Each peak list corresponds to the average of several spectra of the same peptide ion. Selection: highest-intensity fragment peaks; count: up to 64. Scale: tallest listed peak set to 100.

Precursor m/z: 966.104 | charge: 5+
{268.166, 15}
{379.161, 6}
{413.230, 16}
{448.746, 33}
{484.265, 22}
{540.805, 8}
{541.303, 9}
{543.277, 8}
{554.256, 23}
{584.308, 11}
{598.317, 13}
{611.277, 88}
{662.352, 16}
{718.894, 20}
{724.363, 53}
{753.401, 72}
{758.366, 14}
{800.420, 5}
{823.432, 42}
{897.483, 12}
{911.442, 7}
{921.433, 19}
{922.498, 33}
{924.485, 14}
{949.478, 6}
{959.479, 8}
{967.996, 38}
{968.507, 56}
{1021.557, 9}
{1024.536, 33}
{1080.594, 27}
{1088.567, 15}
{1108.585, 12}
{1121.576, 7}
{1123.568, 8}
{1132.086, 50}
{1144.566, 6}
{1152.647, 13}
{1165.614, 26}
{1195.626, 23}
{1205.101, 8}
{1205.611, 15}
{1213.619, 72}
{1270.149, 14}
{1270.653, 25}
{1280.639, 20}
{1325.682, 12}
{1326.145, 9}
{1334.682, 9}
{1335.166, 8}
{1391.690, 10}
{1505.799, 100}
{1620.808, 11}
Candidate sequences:
1) DVLFTFNKATLKPEGQAALDQLYSQLSNLDPKDGSVVVLGYTDR, probable, 90%
PTMs: none
Formula: C216H341N55O70
Intensity explained: 75%
Order taken from the database: D1-L19, N28-L29, P31-K32, Y41-R44
Annotated peaks:
379.161	int. YSQ
554.256	y4
584.308	int. PKDGSV
611.277	y5
724.363	y6
753.401	y14++
823.432	y7
922.498	y8
924.485	y17++
959.479	y18-NH3++
967.996	y18++
968.507	y18++ isotope
1021.557	y9
1024.536	y19++
1080.594	b20++
1088.567	y20++
1108.585	y10
1123.568	y21-NH3++
1132.086	y21++
1165.614	y11
1205.101	y22-NH3++
1205.611	y22-NH3++ isotope
1213.619	y22++
1270.149	y23++
1270.653	y23++ isotope
1280.639	y12
1325.682	y24-NH3++
1391.690	y25++
1505.799	y14
1620.808	y15

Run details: Source organism: Escherichia coli. Fragmented by HCD.